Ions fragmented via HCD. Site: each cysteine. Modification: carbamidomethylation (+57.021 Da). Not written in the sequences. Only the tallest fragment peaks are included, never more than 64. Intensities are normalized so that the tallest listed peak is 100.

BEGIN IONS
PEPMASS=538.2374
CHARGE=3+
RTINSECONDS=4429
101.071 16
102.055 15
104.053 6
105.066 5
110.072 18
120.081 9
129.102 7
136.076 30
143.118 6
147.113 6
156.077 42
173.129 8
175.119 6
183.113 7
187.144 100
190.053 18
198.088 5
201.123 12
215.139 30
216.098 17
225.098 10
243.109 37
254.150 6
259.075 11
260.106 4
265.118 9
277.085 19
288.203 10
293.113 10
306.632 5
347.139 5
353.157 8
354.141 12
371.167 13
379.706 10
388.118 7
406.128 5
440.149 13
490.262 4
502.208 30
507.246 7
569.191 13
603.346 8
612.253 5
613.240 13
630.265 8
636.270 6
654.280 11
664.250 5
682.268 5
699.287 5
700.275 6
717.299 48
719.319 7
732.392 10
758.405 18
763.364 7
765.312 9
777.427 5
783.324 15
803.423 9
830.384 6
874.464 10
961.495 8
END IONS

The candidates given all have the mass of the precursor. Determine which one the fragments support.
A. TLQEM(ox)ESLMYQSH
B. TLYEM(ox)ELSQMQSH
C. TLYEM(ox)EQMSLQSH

The answer is TLYEM(ox)ELSQMQSH, option B.

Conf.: 0.99
Annotated peaks:
m/z 156.077: y1
m/z 243.109: y2
m/z 371.167: y3
m/z 502.208: y4
m/z 630.265: y5
m/z 717.299: y6
m/z 830.384: y7
m/z 215.139: b2
m/z 507.246: b4
m/z 654.280: b5
m/z 783.324: b6
m/z 225.098: y2-H2O
m/z 353.157: y3-H2O
m/z 354.141: y3-NH3
m/z 612.253: y5-H2O
m/z 613.240: y5-NH3
m/z 306.632: y5-H2O^2+
m/z 699.287: y6-H2O
m/z 700.275: y6-NH3
m/z 636.270: b5-H2O
m/z 765.312: b6-H2O
m/z 187.144: a2
m/z 173.129: internal LS-CO
m/z 183.113: internal LS-H2O
m/z 198.088: internal SQ-H2O
m/z 201.123: internal LS
m/z 216.098: internal SQ
m/z 259.075: internal EM(ox)-H2O
m/z 260.106: internal QM
m/z 265.118: internal YE-CO
m/z 277.085: internal EM(ox)
m/z 293.113: internal YE
m/z 347.139: internal SQM
m/z 388.118: internal EM(ox)E-H2O
m/z 406.128: internal EM(ox)E
m/z 440.149: internal YEM(ox)
m/z 569.191: internal YEM(ox)E
m/z 101.071: immonium Q
m/z 102.055: immonium E
m/z 104.053: immonium M
m/z 110.072: immonium H
m/z 136.076: immonium Y